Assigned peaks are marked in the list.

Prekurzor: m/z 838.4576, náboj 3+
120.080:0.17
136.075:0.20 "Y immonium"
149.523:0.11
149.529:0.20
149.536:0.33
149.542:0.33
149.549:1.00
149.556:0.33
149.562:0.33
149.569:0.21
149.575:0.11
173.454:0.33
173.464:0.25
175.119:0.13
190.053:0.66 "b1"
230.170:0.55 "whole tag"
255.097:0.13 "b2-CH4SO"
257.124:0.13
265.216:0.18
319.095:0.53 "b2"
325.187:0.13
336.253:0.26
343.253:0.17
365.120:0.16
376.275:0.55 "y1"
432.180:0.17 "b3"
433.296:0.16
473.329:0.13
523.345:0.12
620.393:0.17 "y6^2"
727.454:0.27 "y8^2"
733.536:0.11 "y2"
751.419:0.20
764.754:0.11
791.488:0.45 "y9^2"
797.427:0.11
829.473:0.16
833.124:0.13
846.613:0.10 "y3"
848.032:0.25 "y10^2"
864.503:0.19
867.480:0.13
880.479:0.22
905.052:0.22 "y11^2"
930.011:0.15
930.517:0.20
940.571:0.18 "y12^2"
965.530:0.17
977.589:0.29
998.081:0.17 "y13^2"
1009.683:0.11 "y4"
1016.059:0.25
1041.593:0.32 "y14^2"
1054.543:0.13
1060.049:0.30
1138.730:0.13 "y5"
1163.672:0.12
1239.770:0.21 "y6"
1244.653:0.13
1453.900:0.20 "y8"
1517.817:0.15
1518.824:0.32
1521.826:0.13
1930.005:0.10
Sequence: [+42.0106]-M[+15.9949]ELSDANLQTLTEYLK[+229.1629]K[+229.1629]
Chance of being right: 99%
Modified residues: acetylation on the N-terminus, oxidation on M1, a TMT 6/10/11-plex tag on K16 and a TMT 6/10/11-plex tag on K17 | Chemical formula: C105[13C]8H187N23[15N]2O36S | Monoisotopic mass: 2512.3500 Da | Mass error: +0.4 ppm | Matched intensity: 39% | Bond coverage: 15 of 16 | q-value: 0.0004 | Taxon: Homo sapiens

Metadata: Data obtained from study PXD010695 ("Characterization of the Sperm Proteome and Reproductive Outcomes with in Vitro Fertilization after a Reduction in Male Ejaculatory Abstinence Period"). Species of origin: Homo sapiens. The sample: material: sperm from semen; clinical group: normal. Proteins were subjected to digestion with trypsin. Setup: Orbitrap Fusion, HCD.